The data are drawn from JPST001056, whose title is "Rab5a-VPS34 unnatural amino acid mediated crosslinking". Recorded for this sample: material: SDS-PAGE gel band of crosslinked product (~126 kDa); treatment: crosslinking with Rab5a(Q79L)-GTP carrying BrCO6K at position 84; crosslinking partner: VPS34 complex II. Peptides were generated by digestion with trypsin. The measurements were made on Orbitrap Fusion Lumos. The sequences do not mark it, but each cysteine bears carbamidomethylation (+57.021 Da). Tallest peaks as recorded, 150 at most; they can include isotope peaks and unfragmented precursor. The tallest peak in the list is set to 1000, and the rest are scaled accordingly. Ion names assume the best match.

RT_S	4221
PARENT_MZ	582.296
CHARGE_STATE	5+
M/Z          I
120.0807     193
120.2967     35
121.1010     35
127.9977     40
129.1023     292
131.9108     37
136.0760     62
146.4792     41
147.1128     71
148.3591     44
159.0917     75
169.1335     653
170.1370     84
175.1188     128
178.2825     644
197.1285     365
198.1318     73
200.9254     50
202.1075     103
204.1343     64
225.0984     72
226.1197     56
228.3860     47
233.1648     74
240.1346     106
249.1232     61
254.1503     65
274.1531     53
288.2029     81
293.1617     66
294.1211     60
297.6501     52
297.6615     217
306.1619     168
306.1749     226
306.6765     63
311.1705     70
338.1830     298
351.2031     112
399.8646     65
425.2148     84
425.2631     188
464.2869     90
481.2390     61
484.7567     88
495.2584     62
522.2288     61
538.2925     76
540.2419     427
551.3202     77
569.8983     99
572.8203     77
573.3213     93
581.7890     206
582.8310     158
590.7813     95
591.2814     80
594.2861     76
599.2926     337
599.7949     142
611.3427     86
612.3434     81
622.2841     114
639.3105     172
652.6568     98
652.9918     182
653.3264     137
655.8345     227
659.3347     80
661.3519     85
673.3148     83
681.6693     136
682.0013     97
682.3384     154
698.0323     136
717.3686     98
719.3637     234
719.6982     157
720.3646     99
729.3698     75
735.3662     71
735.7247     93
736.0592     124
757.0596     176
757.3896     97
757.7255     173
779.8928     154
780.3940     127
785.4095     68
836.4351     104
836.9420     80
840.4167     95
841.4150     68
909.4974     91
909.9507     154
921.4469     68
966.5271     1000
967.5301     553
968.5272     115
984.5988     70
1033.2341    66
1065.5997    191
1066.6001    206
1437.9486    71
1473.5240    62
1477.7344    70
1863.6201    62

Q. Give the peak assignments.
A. 175.12: y1, 288.20: y2, 425.26: y3, 611.34: y4, 306.17: y4++, 840.42: y6, 484.76: y7++, 599.29: y9++, 399.86: y9+++, 655.83: y10++, 729.37: y11++, 779.89: y12++, 836.44: y13++, 909.95: y14++, 652.66: y15+++, 681.67: y16+++, 719.36: y17+++, 757.06: y18+++, 240.13: b2, 311.17: b3, 425.21: b4, 540.24: b5, 639.31: b6, 297.66: y4-NH3++, 590.78: y9-NH3++, 293.16: b3-H2O, 522.23: b5-H2O, 622.28: b6-NH3, 735.37: b7-NH3, 338.18: int LSH, 120.08: imm(F), 159.09: imm(W), 306.68: y4++ 13C, 591.28: y9-NH3++ 13C, 599.79: y9++ 13C, 652.99: y15+++ 13C, 653.33: y15+++ 13C2, 682.00: y16+++ 13C, 682.34: y16+++ 13C2, 719.70: y17+++ 13C, 757.39: y18+++ 13C, 757.73: y18+++ 13C2, 780.39: y12++ 13C, 836.94: y13++ 13C, 841.42: y6 13C

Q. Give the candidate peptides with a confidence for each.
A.
  (-17.03)-QKANDVLLSHM(+15.99)ITFLNDKNDWHLR [0.99]

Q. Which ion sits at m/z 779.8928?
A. Ion: y12++. m/z: 779.8928. Corresponds to the last 12 residues (TFLNDKNDWHLR), charge 2+.

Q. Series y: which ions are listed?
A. y1, y2, y3, y4, y6, y7, y9, y10, y11, y12, y13, y14, y15, y16, y17 and y18.